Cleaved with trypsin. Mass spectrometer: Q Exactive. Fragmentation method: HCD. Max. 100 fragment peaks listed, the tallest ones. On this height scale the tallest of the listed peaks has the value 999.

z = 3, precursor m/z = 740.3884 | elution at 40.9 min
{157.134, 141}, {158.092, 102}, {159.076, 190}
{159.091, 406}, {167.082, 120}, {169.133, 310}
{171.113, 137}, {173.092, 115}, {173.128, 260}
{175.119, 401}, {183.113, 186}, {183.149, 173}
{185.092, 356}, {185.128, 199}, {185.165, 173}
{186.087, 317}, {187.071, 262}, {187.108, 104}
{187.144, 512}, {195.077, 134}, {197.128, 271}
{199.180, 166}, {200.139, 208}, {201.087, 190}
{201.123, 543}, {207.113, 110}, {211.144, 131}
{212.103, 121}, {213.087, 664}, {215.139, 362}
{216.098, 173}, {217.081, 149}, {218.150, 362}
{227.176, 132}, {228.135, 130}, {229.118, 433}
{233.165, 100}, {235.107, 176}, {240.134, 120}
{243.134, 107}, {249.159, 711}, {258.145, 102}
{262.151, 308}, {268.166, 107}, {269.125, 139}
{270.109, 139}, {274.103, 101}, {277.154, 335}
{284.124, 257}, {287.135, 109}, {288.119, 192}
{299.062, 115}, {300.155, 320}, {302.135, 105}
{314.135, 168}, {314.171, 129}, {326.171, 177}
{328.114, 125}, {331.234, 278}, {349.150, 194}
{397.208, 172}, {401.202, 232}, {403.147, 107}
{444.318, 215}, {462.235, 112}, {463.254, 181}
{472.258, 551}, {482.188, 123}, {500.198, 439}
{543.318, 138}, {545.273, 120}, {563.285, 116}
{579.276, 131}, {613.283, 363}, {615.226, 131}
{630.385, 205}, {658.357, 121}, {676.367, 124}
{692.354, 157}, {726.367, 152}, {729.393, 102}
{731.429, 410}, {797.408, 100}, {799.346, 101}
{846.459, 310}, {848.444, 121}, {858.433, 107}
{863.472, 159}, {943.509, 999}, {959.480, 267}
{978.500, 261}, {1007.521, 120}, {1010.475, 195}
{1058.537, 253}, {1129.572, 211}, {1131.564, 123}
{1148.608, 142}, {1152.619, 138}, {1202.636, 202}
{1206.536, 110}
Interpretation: LYGQTLAETLADPDTGEIIAK (99%)
PTMs: none | Chemical formula: C98H159N23O35 | Mass error: +2.9 ppm | Bond coverage: 13 of 20 | Neutral mass: 2218.143 Da | Order taken from the database: L1-Y2, G3-Q4, A7-L10, G16-E17, A20-K21
Labelled peaks: 200.139 y2-H2O+, 201.123 y2-NH3+, 218.150 y2+, 249.159 a2+, 269.125 int(GQT-H2O), 270.109 int(TGE-H2O), 274.103 int(DTG), 277.154 b2+, 284.124 int(ADP), 287.135 int(GQT), 288.119 int(TGE), 300.155 int(LAD), 302.135 int(AET), 314.135 int(PDT), 314.171 int(LAE), 328.114 int(DPD), 331.234 y3+, 349.150 int(YGQ), 397.208 int(LADP), 401.202 int(TLAD), 403.147 int(DTGE), 444.318 y4+, 462.235 b4+, 463.254 y9-H2O++, 472.258 y9++, 500.198 int(PDTGE), 545.273 b5-H2O+, 563.285 b5+, 613.283 int(PDTGEI), 630.385 y6+, 658.357 b6-H2O+, 676.367 b6+, 729.393 b7-H2O+, 731.429 y7+, 846.459 y8+, 858.433 b8-H2O+, 943.509 y9+, 959.480 b9-H2O+, 1058.537 y10+, 1129.572 y11+